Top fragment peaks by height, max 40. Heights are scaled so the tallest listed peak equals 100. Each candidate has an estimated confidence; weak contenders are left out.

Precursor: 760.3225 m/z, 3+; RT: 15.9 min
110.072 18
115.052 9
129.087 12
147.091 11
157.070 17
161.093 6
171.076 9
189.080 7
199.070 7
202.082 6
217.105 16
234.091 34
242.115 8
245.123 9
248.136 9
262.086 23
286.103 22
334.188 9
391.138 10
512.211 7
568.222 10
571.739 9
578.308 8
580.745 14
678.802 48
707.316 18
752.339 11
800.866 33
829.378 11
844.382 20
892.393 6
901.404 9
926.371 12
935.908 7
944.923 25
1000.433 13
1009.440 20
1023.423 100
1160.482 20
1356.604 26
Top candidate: SC[Propionamide]ESNSPFPVHPGTAEC[Carbamidomethyl]C[Carbamidomethyl]TK
Confidence: likely, 75%
Observed mass: 2277.946 Da
Ion assignments:
  110.07 immonium H
  202.08 internal SN
  234.09 a2
  262.09 b2
  334.19 internal PVH
  512.21 y9²⁺
  568.22 y4
  571.74 y10-H2O²⁺
  578.31 internal PFPVH
  580.75 y10²⁺
  678.80 y12²⁺
  752.34 y13²⁺
  800.87 y14²⁺
  844.38 y15²⁺
  892.39 y16-H2O²⁺
  901.40 y16²⁺
  926.37 y8
  935.91 y17-H2O²⁺
  944.92 y17²⁺
  1000.43 y18-H2O²⁺
  1009.44 y18²⁺
  1023.42 y9
  1160.48 y10
  1356.60 y12

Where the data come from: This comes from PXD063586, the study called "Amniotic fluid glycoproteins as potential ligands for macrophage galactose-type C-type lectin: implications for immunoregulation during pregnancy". The origin of the sample is Homo sapiens. The sample: material: amniotic fluid. Peptides were produced with trypsin as the protease. Spectrometer: Orbitrap Exploris 480.